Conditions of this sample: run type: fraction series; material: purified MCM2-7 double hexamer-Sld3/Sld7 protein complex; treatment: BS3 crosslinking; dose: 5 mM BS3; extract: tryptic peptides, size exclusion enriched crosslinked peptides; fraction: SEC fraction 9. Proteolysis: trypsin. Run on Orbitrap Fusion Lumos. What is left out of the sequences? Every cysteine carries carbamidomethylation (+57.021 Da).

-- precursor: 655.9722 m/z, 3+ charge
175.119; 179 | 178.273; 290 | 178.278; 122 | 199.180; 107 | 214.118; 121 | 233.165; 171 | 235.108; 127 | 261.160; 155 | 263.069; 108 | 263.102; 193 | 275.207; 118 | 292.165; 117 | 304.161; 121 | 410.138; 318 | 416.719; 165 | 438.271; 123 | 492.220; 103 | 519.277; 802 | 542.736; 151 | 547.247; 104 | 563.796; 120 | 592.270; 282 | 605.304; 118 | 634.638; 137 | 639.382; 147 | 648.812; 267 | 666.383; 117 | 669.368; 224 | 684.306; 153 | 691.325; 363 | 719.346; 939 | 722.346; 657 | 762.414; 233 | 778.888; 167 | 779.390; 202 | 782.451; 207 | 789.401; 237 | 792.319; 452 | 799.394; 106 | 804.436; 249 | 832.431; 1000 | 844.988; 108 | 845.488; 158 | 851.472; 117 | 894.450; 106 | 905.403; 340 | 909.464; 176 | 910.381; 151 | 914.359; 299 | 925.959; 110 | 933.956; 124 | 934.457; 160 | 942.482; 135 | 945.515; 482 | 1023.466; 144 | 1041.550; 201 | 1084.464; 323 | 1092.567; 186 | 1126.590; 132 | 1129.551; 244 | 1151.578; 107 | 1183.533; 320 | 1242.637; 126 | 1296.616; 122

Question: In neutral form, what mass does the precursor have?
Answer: 1964.895 Da, found by subtracting 1.00728 from the m/z and multiplying the difference by 3.

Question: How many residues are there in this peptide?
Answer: It has 15 residues.

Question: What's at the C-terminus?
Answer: The residue is arginine (R).

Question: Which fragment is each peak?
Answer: y1+ = 175.119, y2+ = 304.161, y4+ = 547.247, y5+ = 684.306, y7+ = 914.359, y8+ = 1084.464, y8++ = 542.736, y9+ = 1183.533, y9++ = 592.270, y10+ = 1296.616, y10++ = 648.812, y11++ = 722.346, y12++ = 778.888, b2+ = 263.102, b3+ = 410.138, a2+ = 235.108, prec-CH4SO+++ = 634.638, y12++ iso1 = 779.390

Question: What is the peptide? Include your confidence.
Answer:
* FDM[Oxidation]IFIVK[Acetyl]DDHNEER: 90%